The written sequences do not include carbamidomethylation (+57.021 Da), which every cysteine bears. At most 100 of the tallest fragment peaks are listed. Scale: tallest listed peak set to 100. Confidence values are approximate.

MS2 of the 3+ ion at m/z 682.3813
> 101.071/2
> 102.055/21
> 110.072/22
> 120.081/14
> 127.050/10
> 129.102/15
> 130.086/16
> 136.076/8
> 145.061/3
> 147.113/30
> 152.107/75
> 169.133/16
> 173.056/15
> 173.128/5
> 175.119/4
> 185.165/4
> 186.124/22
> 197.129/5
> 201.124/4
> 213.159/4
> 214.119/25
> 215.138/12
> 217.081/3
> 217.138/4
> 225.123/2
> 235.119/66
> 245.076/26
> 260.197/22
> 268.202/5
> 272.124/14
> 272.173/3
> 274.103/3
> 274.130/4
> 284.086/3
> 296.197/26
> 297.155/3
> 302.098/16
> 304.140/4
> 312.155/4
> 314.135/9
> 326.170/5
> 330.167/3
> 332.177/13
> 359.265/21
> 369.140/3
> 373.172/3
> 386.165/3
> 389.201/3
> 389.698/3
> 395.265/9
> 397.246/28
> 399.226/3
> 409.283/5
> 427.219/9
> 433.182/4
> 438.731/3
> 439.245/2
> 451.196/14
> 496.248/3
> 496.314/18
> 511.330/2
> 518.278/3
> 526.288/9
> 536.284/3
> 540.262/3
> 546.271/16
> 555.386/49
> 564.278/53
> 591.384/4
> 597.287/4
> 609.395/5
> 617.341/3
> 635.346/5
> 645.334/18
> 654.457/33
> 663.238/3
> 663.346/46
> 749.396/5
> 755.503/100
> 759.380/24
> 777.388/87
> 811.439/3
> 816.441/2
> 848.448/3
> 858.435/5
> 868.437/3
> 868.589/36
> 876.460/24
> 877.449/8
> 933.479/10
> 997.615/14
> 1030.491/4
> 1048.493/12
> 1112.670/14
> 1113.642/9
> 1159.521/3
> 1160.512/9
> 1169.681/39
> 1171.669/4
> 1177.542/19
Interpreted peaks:
- y1 +K, 147.11
- y2 +L, 260.20
- y3 +V, 359.27
- y4 +K(cr), 555.39
- y5 +V, 654.46
- y6 +T, 755.50
- y7 +I, 868.59
- y9 +DE, 1112.67
- y10 +G, 1169.68
- b2 +HP, 235.12
- b4 +SE, 451.20
- b5 +I, 564.28
- b6 +V, 663.35
- b6^2, 332.18
- b7 +N, 777.39
- b7^2, 389.20
- b8 +V, 876.46
- b8^2, 438.73
- b9 +G, 933.48
- b11 +DE, 1177.54
- y1-18, 129.10
- y1-17, 130.09
- b3-18, 304.14
- b4-18, 433.18
- b5-18, 546.27
- b6-18, 645.33
- b7-18, 759.38
- b10-18, 1030.49
- b11-17, 1160.51
- a5, 536.28
- a7, 749.40
- GD-28 internal, 145.06
- GD internal, 173.06
- TV-28 internal, 173.13
- IV-28 internal, 185.17
- VN-28 internal, 186.12
- IT-18 internal, 197.13
- TV internal, 201.12
- IV internal, 213.16
- VN internal, 214.12
- IT internal, 215.14
- SE internal, 217.08
- DE internal, 245.08
- VK(cr)-28 internal, 268.20
- VGD internal, 272.12
- GDE-18 internal, 284.09
- VK(cr) internal, 296.20
- GDE internal, 302.10
- SEI-18 internal, 312.16
- PSE internal, 314.14
- SEI internal, 330.17
- NVGD internal, 386.17
- VK(cr)V internal, 395.27
- TVK(cr) internal, 397.25
- K(cr)VL internal, 409.28
- PSEI internal, 427.22
- TVK(cr)V internal, 496.31
- PSEIV internal, 526.29
- E immonium, 102.06
- H immonium, 110.07
Candidates, best first:
  HPSEIVNVGDEITVK(cr)VLK [99%]
Mods: crotonylation on K15
Formula: C92H153N23O29
Calculated monoisotopic mass: 2044.1205 Da
Explained intensity: 81%
Bonds covered: 14 of 17
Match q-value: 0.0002
Protein: Small ribosomal subunit protein bS1 (rpsA, P0AG69)
Position in protein: 230-247
Species: Escherichia coli
Observed mass: 2044.122 Da
Residues whose order the peaks leave open: H1-P2, S3-E4, D10-E11

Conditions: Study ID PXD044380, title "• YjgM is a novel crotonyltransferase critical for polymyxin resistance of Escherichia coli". The sample under study is from Escherichia coli. Peptides were produced with trypsin as the protease. Instrument: Q Exactive (fragmentation by HCD).